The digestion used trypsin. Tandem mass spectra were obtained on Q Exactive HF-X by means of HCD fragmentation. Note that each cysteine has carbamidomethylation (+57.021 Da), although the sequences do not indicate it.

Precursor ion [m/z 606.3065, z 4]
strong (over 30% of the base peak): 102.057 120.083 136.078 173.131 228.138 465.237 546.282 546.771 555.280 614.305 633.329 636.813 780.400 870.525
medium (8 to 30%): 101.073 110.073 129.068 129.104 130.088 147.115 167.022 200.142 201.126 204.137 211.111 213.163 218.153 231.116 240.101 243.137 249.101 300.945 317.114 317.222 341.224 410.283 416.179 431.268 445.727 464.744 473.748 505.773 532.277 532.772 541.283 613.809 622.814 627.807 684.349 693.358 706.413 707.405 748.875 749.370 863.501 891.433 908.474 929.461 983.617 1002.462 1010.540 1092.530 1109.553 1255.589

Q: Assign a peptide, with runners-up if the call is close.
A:
- QHTITHLDYYLEQFSDNVAK - 99%

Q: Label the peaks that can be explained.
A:
m/z 147.115: y1
m/z 218.153: y2
m/z 317.222: y3
m/z 431.268: y4
m/z 633.329: y6
m/z 780.400: y7
m/z 473.748: b8^2+
m/z 1109.553: b9
m/z 555.280: b9^2+
m/z 636.813: b10^2+
m/z 693.358: b11^2+
m/z 129.104: y1-18
m/z 130.088: y1-17
m/z 200.142: y2-18
m/z 201.126: y2-17
m/z 891.433: y8-17
m/z 445.727: y8-18^2+
m/z 249.101: b2-17
m/z 929.461: b8-17
m/z 464.744: b8-18^2+
m/z 465.237: b8-17^2+
m/z 1092.530: b9-17
m/z 546.771: b9-17^2+
m/z 1255.589: b10-17
m/z 627.807: b10-18^2+
m/z 684.349: b11-18^2+
m/z 748.875: b12-18^2+
m/z 749.370: b12-17^2+
m/z 101.073: a1
m/z 243.137: internal LE
m/z 317.114: internal SDN
m/z 102.057: imm E
m/z 110.073: imm H
m/z 120.083: imm F
m/z 136.078: imm Y

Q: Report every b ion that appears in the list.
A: b8, b9, b10 and b11.

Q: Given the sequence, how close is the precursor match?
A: Calculated m/z: 606.2973; error: +15.2 ppm.

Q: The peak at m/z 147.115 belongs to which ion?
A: The signal at m/z 147.115 corresponds to y1, namely the last residue (K), charge 1+.

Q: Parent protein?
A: Component of an iron-sulfur oxidase (lutB, A0A1D2KNF7, Brochothrix thermosphacta), residues 60 to 79.